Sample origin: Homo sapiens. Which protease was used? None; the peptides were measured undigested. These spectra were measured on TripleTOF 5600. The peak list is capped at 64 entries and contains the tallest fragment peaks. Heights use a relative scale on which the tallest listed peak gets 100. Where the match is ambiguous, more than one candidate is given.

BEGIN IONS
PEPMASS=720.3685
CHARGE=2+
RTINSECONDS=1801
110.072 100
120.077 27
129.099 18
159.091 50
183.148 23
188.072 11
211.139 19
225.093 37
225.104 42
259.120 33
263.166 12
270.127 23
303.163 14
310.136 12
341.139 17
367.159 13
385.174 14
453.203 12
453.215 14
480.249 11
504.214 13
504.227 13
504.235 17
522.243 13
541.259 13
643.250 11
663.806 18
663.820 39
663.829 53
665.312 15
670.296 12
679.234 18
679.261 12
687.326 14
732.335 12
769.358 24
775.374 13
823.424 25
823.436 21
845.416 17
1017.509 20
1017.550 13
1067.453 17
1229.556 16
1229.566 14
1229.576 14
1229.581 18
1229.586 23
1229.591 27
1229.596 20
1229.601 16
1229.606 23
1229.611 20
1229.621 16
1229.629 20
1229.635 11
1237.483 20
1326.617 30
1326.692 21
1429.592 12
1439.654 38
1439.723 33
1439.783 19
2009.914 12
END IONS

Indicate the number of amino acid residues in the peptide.
13 residues long.

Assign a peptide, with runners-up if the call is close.
LPPDTAILDFSHN
Confidence in the match: very high

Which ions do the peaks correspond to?
270.127: y2, 504.214: y4, 732.335: y6, 845.416: y7, 1017.509: y9, 1229.581: y11, 1326.617: y12, 663.820: y12^2+, 211.139: b2, 183.148: a2, 1439.723: precursor, 310.136: PPD internal, 385.174: PDTA internal, 110.072: immonium H

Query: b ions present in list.
b2.